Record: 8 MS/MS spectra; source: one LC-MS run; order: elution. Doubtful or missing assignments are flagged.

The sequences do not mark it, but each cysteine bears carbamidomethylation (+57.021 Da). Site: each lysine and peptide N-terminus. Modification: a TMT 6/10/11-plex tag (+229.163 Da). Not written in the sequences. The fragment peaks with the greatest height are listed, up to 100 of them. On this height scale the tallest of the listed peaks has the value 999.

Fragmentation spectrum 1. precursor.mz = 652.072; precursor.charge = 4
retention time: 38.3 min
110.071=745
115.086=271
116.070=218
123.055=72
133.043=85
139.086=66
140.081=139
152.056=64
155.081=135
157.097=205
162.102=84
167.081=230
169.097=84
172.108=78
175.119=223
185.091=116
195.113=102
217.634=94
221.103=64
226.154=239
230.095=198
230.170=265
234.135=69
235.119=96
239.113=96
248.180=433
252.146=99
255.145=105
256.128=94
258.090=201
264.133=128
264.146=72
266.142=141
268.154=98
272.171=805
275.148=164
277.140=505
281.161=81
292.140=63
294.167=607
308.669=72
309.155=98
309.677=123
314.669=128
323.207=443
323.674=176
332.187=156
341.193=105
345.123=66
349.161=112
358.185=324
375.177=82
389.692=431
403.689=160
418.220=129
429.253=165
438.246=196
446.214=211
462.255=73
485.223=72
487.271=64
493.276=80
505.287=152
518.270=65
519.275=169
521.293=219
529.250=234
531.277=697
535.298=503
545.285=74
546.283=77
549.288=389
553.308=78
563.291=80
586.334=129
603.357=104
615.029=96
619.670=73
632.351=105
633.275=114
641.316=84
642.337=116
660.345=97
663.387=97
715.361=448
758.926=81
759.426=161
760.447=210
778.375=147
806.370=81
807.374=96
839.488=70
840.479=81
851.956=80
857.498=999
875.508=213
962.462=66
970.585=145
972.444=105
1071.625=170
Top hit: no peptide assigned

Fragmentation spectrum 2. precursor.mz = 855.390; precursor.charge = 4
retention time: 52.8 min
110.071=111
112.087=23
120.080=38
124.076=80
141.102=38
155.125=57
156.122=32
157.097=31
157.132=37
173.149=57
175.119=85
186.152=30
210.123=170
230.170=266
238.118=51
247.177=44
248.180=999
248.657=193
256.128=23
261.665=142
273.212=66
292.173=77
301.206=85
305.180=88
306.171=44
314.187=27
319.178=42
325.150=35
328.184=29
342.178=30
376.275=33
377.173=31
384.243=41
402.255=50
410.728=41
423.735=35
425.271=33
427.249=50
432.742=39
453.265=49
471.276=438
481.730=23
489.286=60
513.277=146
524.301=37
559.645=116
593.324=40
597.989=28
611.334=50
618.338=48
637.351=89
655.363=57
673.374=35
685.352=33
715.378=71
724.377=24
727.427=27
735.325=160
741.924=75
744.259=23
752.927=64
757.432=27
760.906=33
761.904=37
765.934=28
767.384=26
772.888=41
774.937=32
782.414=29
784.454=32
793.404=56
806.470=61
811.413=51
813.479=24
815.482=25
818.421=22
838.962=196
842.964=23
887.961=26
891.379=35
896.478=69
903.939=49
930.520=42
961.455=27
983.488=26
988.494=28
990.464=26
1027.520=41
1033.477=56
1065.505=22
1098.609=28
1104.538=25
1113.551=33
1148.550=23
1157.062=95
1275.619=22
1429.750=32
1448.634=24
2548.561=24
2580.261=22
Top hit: unassigned

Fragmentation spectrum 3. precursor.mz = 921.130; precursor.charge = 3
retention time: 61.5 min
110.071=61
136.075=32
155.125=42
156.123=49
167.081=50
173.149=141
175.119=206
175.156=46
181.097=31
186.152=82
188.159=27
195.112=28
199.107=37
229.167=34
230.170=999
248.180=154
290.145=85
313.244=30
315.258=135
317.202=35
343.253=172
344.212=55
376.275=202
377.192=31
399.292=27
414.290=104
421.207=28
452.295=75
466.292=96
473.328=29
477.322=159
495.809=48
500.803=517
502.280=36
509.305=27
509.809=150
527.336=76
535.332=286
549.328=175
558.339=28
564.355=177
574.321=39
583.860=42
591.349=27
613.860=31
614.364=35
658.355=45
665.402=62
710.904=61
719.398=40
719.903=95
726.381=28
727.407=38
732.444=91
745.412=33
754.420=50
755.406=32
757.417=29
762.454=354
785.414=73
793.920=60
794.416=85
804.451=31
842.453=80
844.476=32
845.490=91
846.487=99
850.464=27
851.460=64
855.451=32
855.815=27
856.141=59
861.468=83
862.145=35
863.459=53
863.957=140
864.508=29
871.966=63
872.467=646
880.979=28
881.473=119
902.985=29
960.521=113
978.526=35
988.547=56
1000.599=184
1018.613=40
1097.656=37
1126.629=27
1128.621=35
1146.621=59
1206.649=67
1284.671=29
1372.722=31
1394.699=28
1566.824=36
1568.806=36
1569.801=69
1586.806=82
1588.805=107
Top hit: unknown

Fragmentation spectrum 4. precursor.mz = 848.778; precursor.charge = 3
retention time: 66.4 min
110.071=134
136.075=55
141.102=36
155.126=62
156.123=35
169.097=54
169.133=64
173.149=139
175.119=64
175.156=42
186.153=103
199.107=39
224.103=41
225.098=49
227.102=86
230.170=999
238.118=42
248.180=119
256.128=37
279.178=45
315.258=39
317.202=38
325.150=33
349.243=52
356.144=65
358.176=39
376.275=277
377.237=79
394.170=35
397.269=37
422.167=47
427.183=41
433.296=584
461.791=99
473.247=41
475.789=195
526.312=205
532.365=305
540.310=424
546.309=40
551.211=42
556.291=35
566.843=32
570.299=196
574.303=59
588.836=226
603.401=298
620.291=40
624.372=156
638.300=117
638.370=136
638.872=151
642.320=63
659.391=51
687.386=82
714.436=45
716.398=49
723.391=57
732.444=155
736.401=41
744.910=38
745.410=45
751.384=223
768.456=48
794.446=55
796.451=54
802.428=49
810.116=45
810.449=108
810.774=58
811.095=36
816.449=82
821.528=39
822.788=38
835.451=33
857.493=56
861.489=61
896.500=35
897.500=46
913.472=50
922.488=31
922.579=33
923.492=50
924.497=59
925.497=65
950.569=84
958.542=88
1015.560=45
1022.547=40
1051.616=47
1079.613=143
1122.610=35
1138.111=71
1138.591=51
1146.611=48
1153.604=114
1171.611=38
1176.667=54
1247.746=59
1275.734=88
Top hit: FSKEEPVSS(ph)GPEEAVGK
How sure: 55%
Alternative assignments: FSKEEPVS(ph)SGPEEAVGK (40%)
Positional isomers that this scan does not fully resolve.
Organism: Homo sapiens
Assigned peaks for the first candidate: 230.17 -> tag ion | 349.24 -> a1 | 356.14 -> int. EEP | 376.28 -> y1 | 377.24 -> b1 | 427.18 -> int. PEEA | 433.30 -> y2 | 475.79 -> b4++ | 532.37 -> y3 | 540.31 -> b5++ | 588.84 -> b6++ | 603.40 -> y4 | 638.37 -> b7++ | 638.87 -> b7++ M+1 | 714.44 -> y5-H2O | 716.40 -> b9-H3PO4++ | 732.44 -> y5 | 744.91 -> b10-H3PO4++ | 745.41 -> b10-H3PO4++ M+1 | 821.53 -> b3 | 861.49 -> y6 | 922.58 -> a4 | 950.57 -> b4 | 958.54 -> y7 | 1015.56 -> y8 | 1051.62 -> a5 | 1079.61 -> b5 | 1171.61 -> y10-H3PO4 | 1176.67 -> b6 | 1247.75 -> a7 | 1275.73 -> b7

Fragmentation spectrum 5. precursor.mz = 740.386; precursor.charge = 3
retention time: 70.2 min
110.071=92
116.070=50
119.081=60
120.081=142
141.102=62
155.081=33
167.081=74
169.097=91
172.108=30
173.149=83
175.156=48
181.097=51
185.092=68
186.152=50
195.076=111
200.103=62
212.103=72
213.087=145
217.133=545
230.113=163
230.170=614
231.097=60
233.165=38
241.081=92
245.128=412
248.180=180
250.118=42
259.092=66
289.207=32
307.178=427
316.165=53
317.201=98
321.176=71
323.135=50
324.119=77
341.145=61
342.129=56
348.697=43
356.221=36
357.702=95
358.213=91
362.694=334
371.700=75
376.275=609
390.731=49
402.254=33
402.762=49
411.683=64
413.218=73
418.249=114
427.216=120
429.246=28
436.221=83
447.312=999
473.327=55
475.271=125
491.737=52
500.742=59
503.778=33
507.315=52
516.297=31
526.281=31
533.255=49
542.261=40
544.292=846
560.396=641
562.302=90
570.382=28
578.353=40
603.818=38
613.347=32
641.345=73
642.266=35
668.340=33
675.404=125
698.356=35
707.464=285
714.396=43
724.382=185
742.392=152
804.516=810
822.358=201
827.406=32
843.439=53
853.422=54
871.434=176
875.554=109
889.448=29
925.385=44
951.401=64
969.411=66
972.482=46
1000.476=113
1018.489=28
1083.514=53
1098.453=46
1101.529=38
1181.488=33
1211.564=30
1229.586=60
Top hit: no reliable match

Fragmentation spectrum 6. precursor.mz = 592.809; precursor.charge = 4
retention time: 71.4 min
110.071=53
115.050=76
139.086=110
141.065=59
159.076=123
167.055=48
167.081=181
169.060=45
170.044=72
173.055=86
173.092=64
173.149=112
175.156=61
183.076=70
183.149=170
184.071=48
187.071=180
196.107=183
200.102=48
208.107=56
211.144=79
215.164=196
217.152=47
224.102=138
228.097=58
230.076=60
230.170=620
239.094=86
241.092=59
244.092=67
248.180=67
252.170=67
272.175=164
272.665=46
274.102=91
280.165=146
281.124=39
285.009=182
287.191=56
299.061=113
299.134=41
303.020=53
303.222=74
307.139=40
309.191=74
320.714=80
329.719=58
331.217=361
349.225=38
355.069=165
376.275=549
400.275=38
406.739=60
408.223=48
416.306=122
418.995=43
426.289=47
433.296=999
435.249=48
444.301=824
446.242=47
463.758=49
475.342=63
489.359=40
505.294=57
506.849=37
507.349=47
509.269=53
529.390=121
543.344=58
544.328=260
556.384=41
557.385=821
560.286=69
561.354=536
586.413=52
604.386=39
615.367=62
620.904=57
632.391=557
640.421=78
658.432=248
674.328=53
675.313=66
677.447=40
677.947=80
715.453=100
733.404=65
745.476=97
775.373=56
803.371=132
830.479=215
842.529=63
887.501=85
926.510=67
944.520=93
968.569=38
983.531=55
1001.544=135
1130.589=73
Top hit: TLLTGDGGGEATGS(ph)PLAQGK
How sure: 80%
Alternative assignments: TLLTGDGGGEAT(ph)GSPLAQGK (15%)
Positional isomers that this scan does not fully resolve.
Organism: Homo sapiens
Assigned peaks for the first candidate: 115.05 -> int. GG | 141.07 -> int. TG-H2O | 159.08 -> int. TG | 169.06 -> int. GE-H2O | 173.06 -> int. GD | 173.09 -> int. AT | 183.15 -> int. PL-CO | 187.07 -> int. GE | 200.10 -> int. AQ | 211.14 -> int. PL | 217.15 -> y2++ | 230.08 -> int. GDG | 230.17 -> tag ion | 244.09 -> int. GGE | 272.67 -> y3-NH3++ | 274.10 -> int. TGD | 303.22 -> a1 | 331.22 -> b1 | 376.28 -> y1 | 416.31 -> a2 | 426.29 -> b2-H2O | 433.30 -> y2 | 444.30 -> b2 | 529.39 -> a3 | 543.34 -> y3-H2O | 544.33 -> y3-NH3 | 557.39 -> b3 | 561.35 -> y3 | 615.37 -> y4-NH3 | 632.39 -> y4 | 640.42 -> b4-H2O | 658.43 -> b4 | 715.45 -> b5 | 745.48 -> y5 | 830.48 -> b6 | 842.53 -> y6 | 887.50 -> b7 | 926.51 -> b8-H2O | 944.52 -> b8 | 968.57 -> y8-H3PO4 | 983.53 -> b9-H2O | 1001.54 -> b9 | 1130.59 -> b10

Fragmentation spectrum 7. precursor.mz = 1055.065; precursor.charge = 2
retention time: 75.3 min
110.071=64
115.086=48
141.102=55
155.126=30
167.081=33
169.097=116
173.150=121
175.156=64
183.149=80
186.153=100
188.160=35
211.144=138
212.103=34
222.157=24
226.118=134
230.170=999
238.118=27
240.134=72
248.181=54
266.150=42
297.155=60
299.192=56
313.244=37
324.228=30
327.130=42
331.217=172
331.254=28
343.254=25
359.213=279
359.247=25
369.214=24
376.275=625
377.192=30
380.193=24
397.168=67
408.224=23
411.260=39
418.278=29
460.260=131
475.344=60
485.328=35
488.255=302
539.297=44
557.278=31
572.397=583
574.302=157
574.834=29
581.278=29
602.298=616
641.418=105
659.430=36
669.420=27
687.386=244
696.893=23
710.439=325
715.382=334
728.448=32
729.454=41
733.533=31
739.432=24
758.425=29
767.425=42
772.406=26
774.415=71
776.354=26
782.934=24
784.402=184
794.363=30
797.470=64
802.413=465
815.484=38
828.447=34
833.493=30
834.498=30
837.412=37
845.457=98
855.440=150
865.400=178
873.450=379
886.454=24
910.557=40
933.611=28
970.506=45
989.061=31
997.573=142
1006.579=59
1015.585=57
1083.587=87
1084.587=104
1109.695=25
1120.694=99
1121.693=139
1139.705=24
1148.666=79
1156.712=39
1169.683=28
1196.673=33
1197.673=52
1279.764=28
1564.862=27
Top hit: EENISAPLISS(ph)SPVK
How sure: 40%
Alternative assignments: EENISAPLIS(ph)SSPVK (40%); EENISAPLISSS(ph)PVK (20%)
Positional isomers that this scan does not fully resolve.
Organism: Homo sapiens
Assigned peaks for the first candidate: 141.10 -> int. AP-CO | 169.10 -> int. AP | 183.15 -> int. PL-CO | 211.14 -> int. PL | 230.17 -> tag ion | 324.23 -> int. PLI | 331.22 -> a1 | 359.21 -> b1 | 359.25 -> y1-NH3 | 369.21 -> int. ISAP | 376.28 -> y1 | 411.26 -> int. PLIS | 460.26 -> a2 | 475.34 -> y2 | 488.26 -> b2 | 572.40 -> y3 | 574.30 -> a3 | 602.30 -> b3 | 641.42 -> y4-H2O | 659.43 -> y4 | 687.39 -> a4 | 715.38 -> b4 | 728.45 -> y5-H3PO4 | 774.42 -> a5 | 784.40 -> b5-H2O | 802.41 -> b5 | 815.48 -> y6-H3PO4 | 845.46 -> a6 | 855.44 -> b6-H2O | 873.45 -> b6 | 970.51 -> b7 | 1083.59 -> b8 | 1084.59 -> b8 M+1 | 1196.67 -> b9

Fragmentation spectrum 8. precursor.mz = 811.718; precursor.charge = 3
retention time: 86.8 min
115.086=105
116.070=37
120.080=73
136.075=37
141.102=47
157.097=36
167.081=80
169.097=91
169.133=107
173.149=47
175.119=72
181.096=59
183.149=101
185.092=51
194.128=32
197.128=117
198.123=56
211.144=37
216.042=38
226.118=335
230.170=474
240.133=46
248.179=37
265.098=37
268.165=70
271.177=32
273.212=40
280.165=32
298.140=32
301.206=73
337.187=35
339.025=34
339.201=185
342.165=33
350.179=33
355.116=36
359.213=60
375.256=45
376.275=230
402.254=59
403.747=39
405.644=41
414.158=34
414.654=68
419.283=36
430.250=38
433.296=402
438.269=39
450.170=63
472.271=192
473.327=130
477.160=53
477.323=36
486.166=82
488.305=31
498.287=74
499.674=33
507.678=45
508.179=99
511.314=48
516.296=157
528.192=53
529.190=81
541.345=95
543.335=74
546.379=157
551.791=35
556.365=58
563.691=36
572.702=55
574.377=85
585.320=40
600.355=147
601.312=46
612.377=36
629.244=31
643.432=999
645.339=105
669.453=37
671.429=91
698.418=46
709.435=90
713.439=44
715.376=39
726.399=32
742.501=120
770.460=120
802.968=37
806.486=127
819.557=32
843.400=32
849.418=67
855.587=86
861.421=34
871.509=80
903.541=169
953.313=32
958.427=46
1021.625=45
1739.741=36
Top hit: unassigned

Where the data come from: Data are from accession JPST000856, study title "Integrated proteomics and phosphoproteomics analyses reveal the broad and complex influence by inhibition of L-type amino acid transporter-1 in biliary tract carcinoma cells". Sample from Homo sapiens. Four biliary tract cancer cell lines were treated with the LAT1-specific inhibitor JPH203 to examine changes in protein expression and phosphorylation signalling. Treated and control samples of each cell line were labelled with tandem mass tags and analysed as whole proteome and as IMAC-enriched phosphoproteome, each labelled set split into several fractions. The digestion used trypsin. MS used: Q Exactive.